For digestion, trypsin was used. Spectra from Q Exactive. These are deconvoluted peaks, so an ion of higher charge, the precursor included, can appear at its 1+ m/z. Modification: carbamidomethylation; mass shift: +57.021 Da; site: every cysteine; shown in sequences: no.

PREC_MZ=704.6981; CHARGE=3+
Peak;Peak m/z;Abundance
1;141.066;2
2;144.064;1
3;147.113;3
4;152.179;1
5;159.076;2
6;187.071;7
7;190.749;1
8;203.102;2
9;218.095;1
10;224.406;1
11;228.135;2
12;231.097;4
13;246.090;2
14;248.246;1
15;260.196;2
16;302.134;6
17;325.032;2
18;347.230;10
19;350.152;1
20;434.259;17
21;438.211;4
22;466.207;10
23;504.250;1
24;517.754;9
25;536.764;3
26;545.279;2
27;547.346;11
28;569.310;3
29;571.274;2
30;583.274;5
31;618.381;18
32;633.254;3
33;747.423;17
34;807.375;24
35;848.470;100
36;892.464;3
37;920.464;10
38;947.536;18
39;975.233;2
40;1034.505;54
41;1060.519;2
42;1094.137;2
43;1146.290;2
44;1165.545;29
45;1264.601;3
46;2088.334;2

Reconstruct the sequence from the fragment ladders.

Given a precursor m/z of 704.6981 and a charge of 3+, the neutral mass equals 2111.072 Da.

y ions: C-terminus first, starting mass water plus a proton (19.018):
y1 147.113: +128.095 = K
y2 260.196: +113.083 = L/I
y3 347.230: +87.034 = S
y4 434.259: +87.029 = S
y5 547.346: +113.087 = L/I
y6 618.381: +71.035 = A
y7 747.423: +129.042 = E
y8 848.470: +101.047 = T
y9 947.536: +99.066 = V
Intact peptide (MH+) less the final y ion: 1164.54 = residues not identified by this step

From a start of one proton (1.007), the b ions read from the N-terminal end:
b ion 187.071: +186.064 = a gap (could be W, or A + D, or E + G, in either order)
b ion 466.207: +279.136 = residues not identified by this step
b ion 807.375: +341.168 = residues not identified by this step
b ion 920.464: +113.089 = L/I
b ion 1034.505: +114.041 = N
b ion 1165.545: +131.040 = M
b ion 1264.601: +99.056 = V

Combined: <gap 186.064><gap 279.136><gap 341.168>LNMVTEALSSLK. These steps give only the mass of each gap. I and L are not distinguished.

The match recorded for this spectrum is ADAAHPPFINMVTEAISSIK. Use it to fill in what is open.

AD weighs 186.064, for the gap of 186.064.
AAH weighs 279.133, for the gap of 279.136.
PPF weighs 341.174, for the gap of 341.168.
Total: 2111.072 Da calculated, 2111.072 Da from the precursor.

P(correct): 0.99
Peak labels: y1 (147.113) | a2 (159.076) | b2 (187.071) | int TE-CO (203.102) | int NM-CO (218.095) | int IN (228.135) | int TE (231.097) | int NM (246.090) | y2 (260.196) | int TEA (302.134) | y3 (347.230) | y4 (434.259) | a5 (438.211) | b5 (466.207) | b10++ (517.754) | y5 (547.346) | int PPFIN (569.310) | b11++ (583.274) | y6 (618.381) | y7 (747.423) | b8 (807.375) | y8 (848.470) | y16++ (892.464) | b9 (920.464) | y9 (947.536) | b10 (1034.505) | b11 (1165.545) | b12 (1264.601)